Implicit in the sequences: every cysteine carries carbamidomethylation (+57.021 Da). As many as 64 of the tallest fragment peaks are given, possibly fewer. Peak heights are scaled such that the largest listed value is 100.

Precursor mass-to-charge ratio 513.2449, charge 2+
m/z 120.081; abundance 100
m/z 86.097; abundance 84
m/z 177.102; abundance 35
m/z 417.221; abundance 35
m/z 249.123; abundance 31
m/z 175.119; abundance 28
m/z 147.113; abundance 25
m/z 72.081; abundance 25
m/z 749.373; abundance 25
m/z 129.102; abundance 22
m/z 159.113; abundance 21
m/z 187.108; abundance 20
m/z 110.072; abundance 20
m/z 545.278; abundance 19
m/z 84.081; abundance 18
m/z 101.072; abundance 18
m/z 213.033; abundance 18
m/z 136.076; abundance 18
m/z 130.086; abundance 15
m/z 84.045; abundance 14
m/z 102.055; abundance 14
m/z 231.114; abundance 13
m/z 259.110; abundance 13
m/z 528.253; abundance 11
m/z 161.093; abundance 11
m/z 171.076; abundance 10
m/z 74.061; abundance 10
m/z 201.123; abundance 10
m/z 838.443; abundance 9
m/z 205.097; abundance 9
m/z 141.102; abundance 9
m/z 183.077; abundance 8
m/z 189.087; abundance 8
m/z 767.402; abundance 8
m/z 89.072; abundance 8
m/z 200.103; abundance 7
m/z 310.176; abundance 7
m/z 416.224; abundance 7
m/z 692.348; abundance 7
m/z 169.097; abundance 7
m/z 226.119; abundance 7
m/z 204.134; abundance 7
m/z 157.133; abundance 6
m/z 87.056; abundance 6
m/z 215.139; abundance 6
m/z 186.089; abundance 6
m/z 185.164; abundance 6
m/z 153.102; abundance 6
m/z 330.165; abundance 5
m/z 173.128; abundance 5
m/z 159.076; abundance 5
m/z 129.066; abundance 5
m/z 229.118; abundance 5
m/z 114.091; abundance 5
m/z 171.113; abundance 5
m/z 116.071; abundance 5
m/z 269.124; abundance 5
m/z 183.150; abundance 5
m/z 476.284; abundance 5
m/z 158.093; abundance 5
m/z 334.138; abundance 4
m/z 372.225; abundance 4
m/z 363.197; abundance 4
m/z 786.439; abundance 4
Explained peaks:
  84.05 Imm-E-H2O
  101.07 Imm-Q
  102.06 a1
  120.08 Imm-F
  158.09 y1-NH3
  175.12 y1
  249.12 a2
  259.11 b2-H2O
  334.14 b3
  417.22 y4
  528.25 y5-NH3
  545.28 y5
  692.35 y6
  749.37 y7
Possible sequences:
#1 EFGFQGGQR (prob. 99%)
Molecular formula: C45H64N14O14
Theoretical neutral mass: 1024.4726 Da
Explained intensity: 36%
Bond coverage: 5 of 8
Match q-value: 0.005
Organism: Caenorhabditis elegans
Cleavage: one end was not made by the enzyme
Residues the ladder does not order: E1-F2, G6-Q8

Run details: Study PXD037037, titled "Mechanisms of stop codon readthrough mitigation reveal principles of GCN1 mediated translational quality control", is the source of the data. The study's record names Caenorhabditis elegans and Homo sapiens. Cleavage enzyme: trypsin. Spectra were acquired by HCD fragmentation; the instrument was Q Exactive HF.